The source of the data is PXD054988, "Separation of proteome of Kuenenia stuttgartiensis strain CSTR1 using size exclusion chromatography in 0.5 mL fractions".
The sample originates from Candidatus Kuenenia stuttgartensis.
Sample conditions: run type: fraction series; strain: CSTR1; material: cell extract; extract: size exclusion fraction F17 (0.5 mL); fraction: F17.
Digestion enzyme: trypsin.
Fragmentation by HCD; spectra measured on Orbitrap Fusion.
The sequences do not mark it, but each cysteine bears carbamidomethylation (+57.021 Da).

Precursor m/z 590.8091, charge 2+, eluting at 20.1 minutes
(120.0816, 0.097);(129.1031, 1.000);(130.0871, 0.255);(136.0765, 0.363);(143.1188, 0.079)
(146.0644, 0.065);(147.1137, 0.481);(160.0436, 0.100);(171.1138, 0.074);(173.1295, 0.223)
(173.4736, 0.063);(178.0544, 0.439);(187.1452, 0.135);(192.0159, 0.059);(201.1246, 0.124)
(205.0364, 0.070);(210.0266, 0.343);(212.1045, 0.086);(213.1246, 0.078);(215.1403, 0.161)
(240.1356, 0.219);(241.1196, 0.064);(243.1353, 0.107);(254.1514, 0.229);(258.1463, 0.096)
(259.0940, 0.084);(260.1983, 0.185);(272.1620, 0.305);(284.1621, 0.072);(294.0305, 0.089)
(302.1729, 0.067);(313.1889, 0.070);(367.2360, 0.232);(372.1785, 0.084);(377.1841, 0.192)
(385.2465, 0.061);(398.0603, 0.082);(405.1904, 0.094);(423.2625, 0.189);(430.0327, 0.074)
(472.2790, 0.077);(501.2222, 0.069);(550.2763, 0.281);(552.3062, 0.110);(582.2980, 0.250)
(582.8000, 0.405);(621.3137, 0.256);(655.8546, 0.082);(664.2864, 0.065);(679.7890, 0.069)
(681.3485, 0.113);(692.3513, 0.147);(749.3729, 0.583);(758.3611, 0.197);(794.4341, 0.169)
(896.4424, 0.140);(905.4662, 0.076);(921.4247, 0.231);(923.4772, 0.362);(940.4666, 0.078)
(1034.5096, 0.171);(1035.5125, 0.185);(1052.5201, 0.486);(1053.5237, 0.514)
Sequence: KEELEEYLK
Certainty: 99%
Modifications: none
Elemental formula: C53H85N11O19
Explained intensity: 49%
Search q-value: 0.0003
Specificity: one end was not made by the enzyme
Fragment annotation: 129.1031 y_1-H2O; 130.0871 y_1-NH3; 136.0765 imm Y; 147.1137 y_1; 240.1356 b_2-H2O; 241.1196 b_2-NH3; 258.1463 b_2; 260.1983 y_2; 372.1785 int. EEL; 423.2625 y_3; 501.2222 int. EELE; 552.3062 y_4; 582.2980 precursor-NH3^2; 681.3485 y_5; 758.3611 b_6; 794.4341 y_6; 905.4662 y_7-H2O; 921.4247 b_7; 923.4772 y_7; 1034.5096 b_8; 1035.5125 b_8 isotope; 1052.5201 y_8; 1053.5237 y_8 isotope